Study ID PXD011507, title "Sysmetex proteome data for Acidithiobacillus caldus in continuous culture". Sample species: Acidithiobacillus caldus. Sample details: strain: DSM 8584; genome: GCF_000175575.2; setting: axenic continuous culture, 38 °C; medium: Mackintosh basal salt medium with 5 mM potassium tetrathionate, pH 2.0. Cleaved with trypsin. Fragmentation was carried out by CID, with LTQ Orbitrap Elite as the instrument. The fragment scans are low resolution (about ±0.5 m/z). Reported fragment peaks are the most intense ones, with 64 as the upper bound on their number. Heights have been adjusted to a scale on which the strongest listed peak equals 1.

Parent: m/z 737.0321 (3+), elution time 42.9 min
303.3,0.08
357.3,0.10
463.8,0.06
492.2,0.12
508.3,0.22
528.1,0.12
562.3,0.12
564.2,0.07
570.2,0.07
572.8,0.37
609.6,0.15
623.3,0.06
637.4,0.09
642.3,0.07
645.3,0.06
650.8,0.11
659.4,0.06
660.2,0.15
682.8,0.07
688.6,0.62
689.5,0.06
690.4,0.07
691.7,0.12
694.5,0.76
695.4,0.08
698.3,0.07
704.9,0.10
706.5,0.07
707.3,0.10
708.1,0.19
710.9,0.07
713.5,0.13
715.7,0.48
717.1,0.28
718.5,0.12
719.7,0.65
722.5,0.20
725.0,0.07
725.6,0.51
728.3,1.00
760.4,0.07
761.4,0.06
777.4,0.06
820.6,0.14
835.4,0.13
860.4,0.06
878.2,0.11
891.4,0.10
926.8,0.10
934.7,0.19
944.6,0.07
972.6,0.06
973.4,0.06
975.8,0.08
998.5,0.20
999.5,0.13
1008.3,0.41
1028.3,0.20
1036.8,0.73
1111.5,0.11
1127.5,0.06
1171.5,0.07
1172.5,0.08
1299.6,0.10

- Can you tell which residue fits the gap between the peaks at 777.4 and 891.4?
  Peak-to-peak difference 114.0; matches asparagine (N), residue mass 114.0.

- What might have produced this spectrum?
  HGFIDRAEQYTNSQGTTRK (99%)

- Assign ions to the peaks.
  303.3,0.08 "y2"
357.3,0.10 "?"
463.8,0.06 "b8^2+"
492.2,0.12 "?"
508.3,0.22 "?"
528.1,0.12 "b9^2+"
562.3,0.12 "y5"
564.2,0.07 "?"
570.2,0.07 "b5"
572.8,0.37 "?"
609.6,0.15 "b10^2+"
623.3,0.06 "?"
637.4,0.09 "?"
642.3,0.07 "y11^2+"
645.3,0.06 "?"
650.8,0.11 "b11-18^2+"
659.4,0.06 "?"
660.2,0.15 "b11^2+"
682.8,0.07 "?"
688.6,0.62 "b18^3+"
689.5,0.06 "?"
690.4,0.07 "y6"
691.7,0.12 "y18^3+"
694.5,0.76 "?"
695.4,0.08 "?"
698.3,0.07 "?"
704.9,0.10 "?"
706.5,0.07 "?"
707.3,0.10 "y12^2+"
708.1,0.19 "?"
710.9,0.07 "?"
713.5,0.13 "?"
715.7,0.48 "?"
717.1,0.28 "b12^2+"
718.5,0.12 "?"
719.7,0.65 "?"
722.5,0.20 "?"
725.0,0.07 "?"
725.6,0.51 "?"
728.3,1.00 "?"
760.4,0.07 "?"
761.4,0.06 "?"
777.4,0.06 "y7"
820.6,0.14 "y14^2+"
835.4,0.13 "?"
860.4,0.06 "?"
878.2,0.11 "y15^2+"
891.4,0.10 "y8"
926.8,0.10 "?"
934.7,0.19 "y16^2+"
944.6,0.07 "?"
972.6,0.06 "?"
973.4,0.06 "?"
975.8,0.08 "?"
998.5,0.20 "?"
999.5,0.13 "?"
1008.3,0.41 "y17^2+"
1028.3,0.20 "?"
1036.8,0.73 "y18^2+"
1111.5,0.11 "?"
1127.5,0.06 "?"
1171.5,0.07 "?"
1172.5,0.08 "?"
1299.6,0.10 "?"

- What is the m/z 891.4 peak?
  m/z 891.4 is identified as y8, representing the last 8 residues (NSQGTTRK), charge 1+.

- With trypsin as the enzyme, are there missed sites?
  Missed sites: 2, after R6 and R18.

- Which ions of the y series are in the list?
  y2, y5, y6, y7, y8, y11, y12, y14, y15, y16, y17 and y18.

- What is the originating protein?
  Pyridine nucleotide-disulfide oxidoreductase (BAE27_00795, A0A1E7YRJ4), residues 293 to 311; the same sequence is also encoded elsewhere (other genes: 1).